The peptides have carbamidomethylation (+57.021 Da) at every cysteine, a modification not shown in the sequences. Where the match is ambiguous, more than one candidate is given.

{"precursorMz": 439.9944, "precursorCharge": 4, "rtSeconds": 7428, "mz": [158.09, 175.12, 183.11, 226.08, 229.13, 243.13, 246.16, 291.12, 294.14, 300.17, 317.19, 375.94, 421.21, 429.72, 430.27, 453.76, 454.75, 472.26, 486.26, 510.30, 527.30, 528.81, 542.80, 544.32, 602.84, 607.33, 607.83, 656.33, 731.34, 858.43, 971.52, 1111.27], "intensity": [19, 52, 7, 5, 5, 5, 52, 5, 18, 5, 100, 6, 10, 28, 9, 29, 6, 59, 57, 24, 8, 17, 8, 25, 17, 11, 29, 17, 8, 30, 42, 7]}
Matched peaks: 175.12 (y1); 246.16 (y2); 317.19 (y3); 430.27 (y4); 544.32 (y5); 472.26 (y12^3); 858.43 (b7); 429.72 (b7^2); 971.52 (b8); 486.26 (b8^2); 542.80 (b9^2); 607.33 (b10^2); 158.09 (y1-17); 229.13 (y2-17); 300.17 (y3-17); 527.30 (y5-17); 656.33 (y6-17); 421.21 (b7-17^2); 243.13 (int. EL)
First choice: KVDRETELIENLAAR - very high, 99%
Formula: C74H129N23O26; Calculated mass: 1755.9479 Da; Explained intensity: 75%; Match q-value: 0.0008; Residues whose order the peaks leave open: K1-D3, R4-E7

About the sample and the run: Experimental condition: organism: Trichodesmium; material: colonies of mixed morphology; setting: open ocean surface, subtropical Atlantic; extract: SDS protein extract, tryptic digest. Digestion: trypsin. Data acquired on Q Exactive HF.